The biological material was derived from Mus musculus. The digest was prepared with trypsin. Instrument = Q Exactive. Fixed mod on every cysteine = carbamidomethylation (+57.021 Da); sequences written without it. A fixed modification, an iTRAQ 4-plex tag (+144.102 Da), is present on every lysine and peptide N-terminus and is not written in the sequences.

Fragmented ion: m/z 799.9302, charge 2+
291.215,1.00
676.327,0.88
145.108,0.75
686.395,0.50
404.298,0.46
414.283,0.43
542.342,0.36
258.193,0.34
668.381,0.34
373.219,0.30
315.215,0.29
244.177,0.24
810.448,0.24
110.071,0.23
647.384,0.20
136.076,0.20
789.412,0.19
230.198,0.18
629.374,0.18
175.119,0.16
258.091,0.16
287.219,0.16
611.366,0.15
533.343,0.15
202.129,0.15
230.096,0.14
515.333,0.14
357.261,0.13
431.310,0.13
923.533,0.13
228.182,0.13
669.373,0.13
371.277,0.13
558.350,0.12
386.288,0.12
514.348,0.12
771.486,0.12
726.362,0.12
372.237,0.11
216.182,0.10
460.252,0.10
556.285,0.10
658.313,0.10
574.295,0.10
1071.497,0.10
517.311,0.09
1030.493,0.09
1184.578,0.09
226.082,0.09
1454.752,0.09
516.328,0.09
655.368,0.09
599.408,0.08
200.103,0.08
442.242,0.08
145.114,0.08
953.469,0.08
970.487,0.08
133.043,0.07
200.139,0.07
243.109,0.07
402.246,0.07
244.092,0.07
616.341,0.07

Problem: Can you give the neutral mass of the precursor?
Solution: 1597.846 Da, obtained as 2 × (m/z − 1.00728).

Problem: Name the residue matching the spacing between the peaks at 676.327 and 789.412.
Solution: Delta = 113.085; match: leucine or isoleucine (L/I) (residue mass 113.084).

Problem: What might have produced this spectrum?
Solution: LDSTDIYNELK, probability 0.99

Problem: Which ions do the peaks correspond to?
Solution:
- y1, 291.215
- y2, 404.298
- y3, 533.343
- y4, 647.384
- y5, 810.448
- y6, 923.533
- b1, 258.193
- b2, 373.219
- b3, 460.252
- b5, 676.327
- b6, 789.412
- y2-H2O, 386.288
- y3-H2O, 515.333
- y4-H2O, 629.374
- b3-H2O, 442.242
- b5-H2O, 658.313
- a1, 230.198
- int. NE-H2O, 226.082
- int. NE, 244.092
- imm(Y), 136.076
- cleaved tag, 145.108

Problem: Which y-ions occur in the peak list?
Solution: y1, y2, y3, y4, y5 and y6.

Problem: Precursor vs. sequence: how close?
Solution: With a calculated m/z of 799.9294, the error comes to +1.0 ppm.